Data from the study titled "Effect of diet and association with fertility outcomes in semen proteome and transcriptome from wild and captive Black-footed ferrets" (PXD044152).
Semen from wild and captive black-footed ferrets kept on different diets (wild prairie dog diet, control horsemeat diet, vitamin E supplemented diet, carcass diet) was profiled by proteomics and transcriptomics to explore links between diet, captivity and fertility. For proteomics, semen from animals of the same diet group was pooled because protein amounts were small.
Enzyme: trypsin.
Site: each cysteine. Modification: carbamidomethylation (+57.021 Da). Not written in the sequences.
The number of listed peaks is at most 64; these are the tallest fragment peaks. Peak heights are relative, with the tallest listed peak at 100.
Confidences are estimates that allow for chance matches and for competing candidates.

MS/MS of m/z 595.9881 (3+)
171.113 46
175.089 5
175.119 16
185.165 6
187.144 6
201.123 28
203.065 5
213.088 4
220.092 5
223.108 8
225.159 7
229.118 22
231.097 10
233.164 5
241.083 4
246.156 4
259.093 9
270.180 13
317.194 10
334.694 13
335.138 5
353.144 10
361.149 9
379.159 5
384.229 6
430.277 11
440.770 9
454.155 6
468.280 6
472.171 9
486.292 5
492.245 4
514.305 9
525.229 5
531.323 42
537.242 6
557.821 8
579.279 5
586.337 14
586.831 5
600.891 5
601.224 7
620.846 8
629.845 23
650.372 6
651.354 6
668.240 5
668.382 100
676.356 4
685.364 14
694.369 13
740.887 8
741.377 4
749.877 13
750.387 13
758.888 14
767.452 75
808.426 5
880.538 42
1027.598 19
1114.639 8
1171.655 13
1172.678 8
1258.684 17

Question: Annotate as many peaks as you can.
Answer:
m/z 175.119: y1 +R
m/z 246.156: y2 +A
m/z 317.194: y3 +A
m/z 430.277: y4 +L
m/z 531.323: y5 +T
m/z 668.382: y6 +H
m/z 334.694: y6^2
m/z 767.452: y7 +V
m/z 384.229: y7^2
m/z 880.538: y8 +L
m/z 440.770: y8^2
m/z 1027.598: y9 +F
m/z 514.305: y9^2
m/z 1114.639: y10 +S
m/z 557.821: y10^2
m/z 1171.655: y11 +G
m/z 586.337: y11^2
m/z 1258.684: y12 +S
m/z 629.845: y12^2
m/z 694.369: y13^2 +E
m/z 758.888: y14^2 +E
m/z 808.426: y15^2 +V
m/z 171.113: b2 +GL
m/z 270.180: b3 +V
m/z 650.372: y6-H2O
m/z 651.354: y6-NH3
m/z 620.846: y12-H2O^2
m/z 685.364: y13-H2O^2
m/z 749.877: y14-H2O^2
m/z 750.387: y14-NH3^2
m/z 201.123: int(VE-CO)
m/z 229.118: int(VE)
m/z 231.097: int(EE-CO)
m/z 241.083: int(EE-H2O)
m/z 259.093: int(EE)
m/z 379.159: int(SGSF)

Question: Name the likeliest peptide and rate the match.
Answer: GLVEESGSFLVHTLAAR (0.99)

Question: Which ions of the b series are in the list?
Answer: b2 and b3.

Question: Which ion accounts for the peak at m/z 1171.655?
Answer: The peak at m/z 1171.655 belongs to y11, i.e. the last 11 residues (GSFLVHTLAAR), charge 1+.